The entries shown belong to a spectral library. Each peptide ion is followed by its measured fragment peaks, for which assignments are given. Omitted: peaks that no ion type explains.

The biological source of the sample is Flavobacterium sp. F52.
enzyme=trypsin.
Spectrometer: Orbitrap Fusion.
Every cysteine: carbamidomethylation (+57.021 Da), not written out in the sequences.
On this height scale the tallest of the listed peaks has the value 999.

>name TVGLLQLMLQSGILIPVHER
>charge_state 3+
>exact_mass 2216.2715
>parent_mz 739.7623
Product m/z | RelativeIntensity | assignment
---: | ---: | ---:
258.15 | 124 | b(3)
319.18 | 46 | y(5) 2+
371.22 | 170 | b(4)
373.19 | 44 | QLM internal
441.22 | 100 | y(3)
466.31 | 65 | b(5)-H2O
484.31 | 62 | b(5)
517.30 | 81 | y(9) 2+
540.29 | 66 | y(4)
560.82 | 111 | y(10) 2+
612.37 | 45 | b(6)
637.34 | 999 | y(5)
725.45 | 67 | b(7)
746.91 | 160 | y(13) 2+
750.42 | 192 | y(6)
838.48 | 58 | b(8)-H2O
858.47 | 48 | y(15)-H2O 2+
863.50 | 211 | y(7)
867.49 | 121 | y(15) 2+
924.03 | 361 | y(16) 2+
1009.08 | 184 | y(18) 2+
1009.58 | 335 | y(18) 2+ M+1
1033.62 | 57 | y(9)
1120.64 | 90 | y(10)
1241.70 | 45 | b(12)
Conf.: very strong

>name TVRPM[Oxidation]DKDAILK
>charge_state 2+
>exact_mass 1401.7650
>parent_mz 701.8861
Product m/z | RelativeIntensity | assignment
---: | ---: | ---:
260.20 | 103 | y(2)
357.22 | 60 | b(3)
444.32 | 166 | y(4)
515.75 | 106 | b(9) 2+
572.29 | 166 | b(10) 2+
628.83 | 251 | b(11) 2+
669.89 | 772 | precursor-CH4SO 2+
670.39 | 821 | precursor-CH4SO 2+ M+1
687.44 | 54 | y(6)
692.88 | 197 | precursor-H2O 2+
693.36 | 999 | precursor-NH3 2+
716.34 | 90 | b(6)
959.46 | 96 | b(8)
1143.59 | 73 | b(10)
1256.67 | 40 | b(11)
Conf.: very strong

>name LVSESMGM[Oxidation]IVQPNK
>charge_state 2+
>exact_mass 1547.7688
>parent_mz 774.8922
Product m/z | RelativeIntensity | assignment
---: | ---: | ---:
358.21 | 999 | y(3)
469.24 | 174 | y(4)-NH3
486.26 | 614 | y(4)
585.33 | 165 | y(5)
668.82 | 346 | y(12) 2+
709.34 | 159 | y(13)-H2O 2+
765.88 | 309 | precursor-H2O 2+
766.39 | 395 | precursor-NH3 2+
766.88 | 491 | precursor-NH3 2+ M+1
851.36 | 155 | b(8)
902.48 | 399 | y(8)
964.44 | 125 | b(9)
1120.55 | 220 | y(10)
1249.59 | 144 | y(11)
Conf.: very strong

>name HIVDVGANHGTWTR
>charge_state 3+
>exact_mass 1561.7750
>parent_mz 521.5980
Product m/z | RelativeIntensity | assignment
---: | ---: | ---:
251.15 | 124 | b(2)
350.22 | 64 | b(3)
379.19 | 137 | y(6) 2+
462.24 | 100 | y(3)
465.24 | 142 | b(4)
472.24 | 90 | b(9) 2+
491.24 | 71 | y(9)-H2O 2+
491.73 | 65 | y(9)-NH3 2+
492.23 | 95 | b(10)-NH3 2+
500.24 | 167 | y(9) 2+
515.92 | 143 | precursor-NH3 3+
516.26 | 157 | precursor-NH3 3+ M+1
541.26 | 112 | y(10)-NH3 2+
549.78 | 263 | y(10) 2+
563.29 | 233 | y(4)
598.77 | 77 | y(11)-NH3 2+
599.28 | 84 | y(11)-NH3 2+ M+1
602.30 | 121 | y(5)-H2O
603.29 | 96 | y(5)-NH3
607.29 | 203 | y(11) 2+
620.31 | 999 | y(5)
648.31 | 182 | y(12)-NH3 2+
656.82 | 480 | y(12) 2+
692.37 | 99 | b(7)
713.36 | 162 | y(13) 2+
757.37 | 256 | y(6)
806.41 | 151 | b(8)
871.42 | 260 | y(7)
942.45 | 90 | y(8)
999.47 | 156 | y(9)
1213.57 | 62 | y(11)
Conf.: very strong